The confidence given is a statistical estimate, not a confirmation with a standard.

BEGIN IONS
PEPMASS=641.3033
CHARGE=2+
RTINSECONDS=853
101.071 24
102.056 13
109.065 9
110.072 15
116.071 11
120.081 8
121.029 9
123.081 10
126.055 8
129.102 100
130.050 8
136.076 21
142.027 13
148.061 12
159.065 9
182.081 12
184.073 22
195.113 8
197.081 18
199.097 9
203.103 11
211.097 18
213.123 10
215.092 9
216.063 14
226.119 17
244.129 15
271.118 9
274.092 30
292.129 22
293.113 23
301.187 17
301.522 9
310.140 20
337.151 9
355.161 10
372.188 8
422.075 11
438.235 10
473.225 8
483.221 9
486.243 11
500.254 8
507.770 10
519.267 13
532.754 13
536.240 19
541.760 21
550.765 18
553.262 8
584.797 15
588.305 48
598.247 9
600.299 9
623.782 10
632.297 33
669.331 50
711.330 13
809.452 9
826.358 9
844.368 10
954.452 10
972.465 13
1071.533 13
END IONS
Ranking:
- EDKQDIDKQY, 0.99
Formula: C54H84N14O22
Calculated monoisotopic mass: 1280.5885 Da
Precursor mass error: +2.8 ppm
Cleavages seen: 5 of 9
Observed mass: 1280.592 Da
Order taken from the database: E1-D2, K3-I6
Explained peaks:
mz,ion
101.071,immonium Q
102.056,a1
136.076,immonium Y
182.081,y1
292.129,y2-H2O
293.113,y2-NH3
310.140,y2
355.161,b3-H2O
372.188,DKQ internal
438.235,y3
483.221,b4-H2O
519.267,y8^2
536.240,y4-NH3
541.760,b9-H2O^2
550.765,b9^2
553.262,y4
598.247,b5-H2O
632.297,parent-H2O^2
711.330,b6-H2O
826.358,b7-H2O
844.368,b7
954.452,b8-H2O
972.465,b8

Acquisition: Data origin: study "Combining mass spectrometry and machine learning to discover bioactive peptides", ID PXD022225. The analysed material came from Mus musculus. The sample: material: brain; strain: C57BL/KS; genotype: Lepr db/+; health: lean control; time: age 15 weeks. Prep note: protease digestion skipped. Tandem mass spectra were obtained by HCD.